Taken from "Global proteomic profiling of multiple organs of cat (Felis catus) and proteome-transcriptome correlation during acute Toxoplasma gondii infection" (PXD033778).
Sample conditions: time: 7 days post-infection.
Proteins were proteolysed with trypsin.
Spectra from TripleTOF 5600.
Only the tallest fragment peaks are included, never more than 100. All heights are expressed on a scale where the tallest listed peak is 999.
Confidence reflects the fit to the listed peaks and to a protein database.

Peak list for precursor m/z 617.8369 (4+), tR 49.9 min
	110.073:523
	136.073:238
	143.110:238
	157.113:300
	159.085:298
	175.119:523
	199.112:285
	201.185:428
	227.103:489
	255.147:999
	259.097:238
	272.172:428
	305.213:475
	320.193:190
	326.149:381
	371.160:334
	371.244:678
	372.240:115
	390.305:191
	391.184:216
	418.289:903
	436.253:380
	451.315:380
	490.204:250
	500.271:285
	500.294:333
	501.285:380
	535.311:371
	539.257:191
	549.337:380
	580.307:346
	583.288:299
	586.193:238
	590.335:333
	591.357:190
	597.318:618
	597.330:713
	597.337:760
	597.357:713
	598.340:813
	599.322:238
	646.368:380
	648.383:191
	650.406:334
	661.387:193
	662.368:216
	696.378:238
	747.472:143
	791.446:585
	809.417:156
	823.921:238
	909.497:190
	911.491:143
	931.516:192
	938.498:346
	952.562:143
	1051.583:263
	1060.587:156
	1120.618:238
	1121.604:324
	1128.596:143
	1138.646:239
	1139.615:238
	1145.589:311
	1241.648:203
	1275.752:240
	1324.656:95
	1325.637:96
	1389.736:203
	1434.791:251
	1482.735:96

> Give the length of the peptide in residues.
19 residues long.

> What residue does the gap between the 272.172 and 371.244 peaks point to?
The spacing of 99.072 matches valine (V), whose residue mass is 99.068.

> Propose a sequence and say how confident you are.
[iTRAQ8plex]-LMQNFLSHTGPDLIPEVPR, very high

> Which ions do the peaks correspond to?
{"y1": 175.119, "y2": 272.172, "y3": 371.244, "y5": 597.337, "y11^2": 597.330, "b1": 418.289, "b2": 549.337, "b4": 791.446, "b5": 938.498, "b6": 1051.583, "y2-NH3": 255.147, "y5-NH3": 580.307, "b7-H2O": 1120.618, "b7-NH3": 1121.604, "a1": 390.305, "internal SHT": 326.149, "imm(H)": 110.073, "tag ion": 305.213}